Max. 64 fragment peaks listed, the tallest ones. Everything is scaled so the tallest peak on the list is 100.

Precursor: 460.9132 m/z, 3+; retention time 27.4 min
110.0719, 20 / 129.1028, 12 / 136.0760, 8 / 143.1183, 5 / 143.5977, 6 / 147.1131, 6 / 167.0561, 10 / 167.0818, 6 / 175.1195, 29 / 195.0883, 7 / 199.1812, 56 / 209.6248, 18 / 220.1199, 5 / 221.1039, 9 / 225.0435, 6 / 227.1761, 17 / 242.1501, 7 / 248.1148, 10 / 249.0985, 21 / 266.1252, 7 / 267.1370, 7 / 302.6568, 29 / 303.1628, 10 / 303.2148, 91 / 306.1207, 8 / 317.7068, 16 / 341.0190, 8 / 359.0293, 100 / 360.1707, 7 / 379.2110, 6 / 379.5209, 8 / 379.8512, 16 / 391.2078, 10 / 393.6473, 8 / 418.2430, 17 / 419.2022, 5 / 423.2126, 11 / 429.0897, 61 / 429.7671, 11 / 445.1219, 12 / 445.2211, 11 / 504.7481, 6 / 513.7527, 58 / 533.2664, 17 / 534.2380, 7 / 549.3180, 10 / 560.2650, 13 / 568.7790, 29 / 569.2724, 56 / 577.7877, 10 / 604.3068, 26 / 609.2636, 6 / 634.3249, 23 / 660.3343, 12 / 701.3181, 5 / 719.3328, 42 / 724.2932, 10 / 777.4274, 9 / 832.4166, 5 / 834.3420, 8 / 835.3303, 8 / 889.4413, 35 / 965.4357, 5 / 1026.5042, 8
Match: LLQHGIN(deam)ADDKR
How sure: 0.99
Other possibilities: n/a
Modified residues: deamidation on N7; Molecular formula: C58H97N19O20; Calculated mass: 1379.7157 Da; Matched intensity: 60%; Cleavages seen: 11 of 11; From protein: Importin-9 (IPO9, Q96P70); Location: 866-877; Order taken from the database: none
Identified fragments:
175.1195: y1
303.2148: y2
418.2430: y3
209.6248: y3(2+)
533.2664: y4
267.1370: y4(2+)
604.3068: y5
302.6568: y5(2+)
719.3328: y6
360.1707: y6(2+)
832.4166: y7
889.4413: y8
445.2211: y8(2+)
1026.5042: y9
513.7527: y9(2+)
577.7877: y10(2+)
634.3249: y11(2+)
227.1761: b2
549.3180: b5
777.4274: b7
143.5977: y2-NH3(2+)
701.3181: y6-H2O
504.7481: y9-H2O(2+)
568.7790: y10-H2O(2+)
569.2724: y10-NH3(2+)
199.1812: a2
195.0883: HG internal
242.1501: LQ internal
266.1252: QH internal
379.2110: LQH internal
110.0719: immonium H

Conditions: Species: Homo sapiens. Digestion enzyme: trypsin. Ion dissociation was performed by HCD.